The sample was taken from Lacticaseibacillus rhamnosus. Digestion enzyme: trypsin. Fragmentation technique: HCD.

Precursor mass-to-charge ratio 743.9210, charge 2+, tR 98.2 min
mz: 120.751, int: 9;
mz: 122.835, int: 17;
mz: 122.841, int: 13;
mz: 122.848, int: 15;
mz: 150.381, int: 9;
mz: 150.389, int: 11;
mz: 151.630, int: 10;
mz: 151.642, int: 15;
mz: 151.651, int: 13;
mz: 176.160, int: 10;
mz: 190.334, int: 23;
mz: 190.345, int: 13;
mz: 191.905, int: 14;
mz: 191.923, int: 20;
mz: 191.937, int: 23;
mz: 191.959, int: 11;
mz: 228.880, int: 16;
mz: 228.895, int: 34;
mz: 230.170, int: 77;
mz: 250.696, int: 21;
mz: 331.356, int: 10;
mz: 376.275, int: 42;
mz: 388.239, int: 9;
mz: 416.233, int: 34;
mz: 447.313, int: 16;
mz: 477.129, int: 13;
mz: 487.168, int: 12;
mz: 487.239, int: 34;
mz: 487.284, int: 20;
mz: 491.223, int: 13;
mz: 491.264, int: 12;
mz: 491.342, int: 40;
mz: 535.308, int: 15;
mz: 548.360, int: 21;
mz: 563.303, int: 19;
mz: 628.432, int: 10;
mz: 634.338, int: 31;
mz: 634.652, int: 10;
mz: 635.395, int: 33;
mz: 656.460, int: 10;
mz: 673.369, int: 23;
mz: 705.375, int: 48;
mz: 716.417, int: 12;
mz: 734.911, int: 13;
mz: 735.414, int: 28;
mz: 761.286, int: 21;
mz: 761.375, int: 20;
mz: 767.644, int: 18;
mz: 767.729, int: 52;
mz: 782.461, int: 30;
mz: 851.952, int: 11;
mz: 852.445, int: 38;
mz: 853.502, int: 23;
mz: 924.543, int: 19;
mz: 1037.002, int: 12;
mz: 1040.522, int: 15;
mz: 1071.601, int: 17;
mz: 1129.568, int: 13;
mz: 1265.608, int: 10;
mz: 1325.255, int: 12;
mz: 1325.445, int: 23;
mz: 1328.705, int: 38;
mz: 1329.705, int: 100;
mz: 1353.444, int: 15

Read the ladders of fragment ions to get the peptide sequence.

The precursor is at m/z 743.9210, its charge is 2+, and its neutral mass is 1485.827 Da.

The y-ion series, read from the C-terminus, with a start of 19.018 (water plus a proton):
y1 376.275: +357.257 = K(+229.16)
y2 447.313: +71.038 = A
y3 548.360: +101.047 = T
y4 635.395: +87.035 = S
y5 782.461: +147.066 = F
y6 853.502: +71.041 = A
y7 924.543: +71.041 = A
y8 1071.601: +147.058 = F
MH+ exceeds the last y ion by 415.23, corresponding to a mass that would fit W, or A + D, or E + G, after taking off the terminal +229.16

b series, reading in from the N-terminus, initial value a proton (1.007):
b? 416.233: +415.226 = a mass that would fit W, or A + D, or E + G, after taking off the terminal +229.16
b? 563.303: +147.070 = F
b? 634.338: +71.035 = A
b? 705.375: +71.037 = A
b? 852.445: +147.070 = F
b? 1040.522: +188.077 = a mass that would fit G + M, or S + T
What remains between the final b ion and the whole peptide (MH+, less water)? 428.30 = a mass that would fit A + K(+229.16)

Putting the steps together: <415.226>FAAFSTAK(+229.16). This is not a full sequence.

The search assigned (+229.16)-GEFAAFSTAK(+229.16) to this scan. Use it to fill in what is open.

The gap of 415.226 is (+229.16)-GE, calculated 415.227.
Its calculated mass is 1485.823 Da, and the precursor gives 1485.827.

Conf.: 0.99
Interpreted peaks: {"cleaved tag": 230.170, "y1": 376.275, "a2": 388.239, "b2": 416.233, "y2": 447.313, "a3": 535.308, "y3": 548.360, "b3": 563.303, "b4": 634.338, "y4": 635.395, "b5": 705.375, "precursor-H2O(2+)": 734.911, "precursor-NH3(2+)": 735.414, "y5": 782.461, "b6": 852.445, "y6": 853.502, "y7": 924.543, "b8": 1040.522, "y8": 1071.601}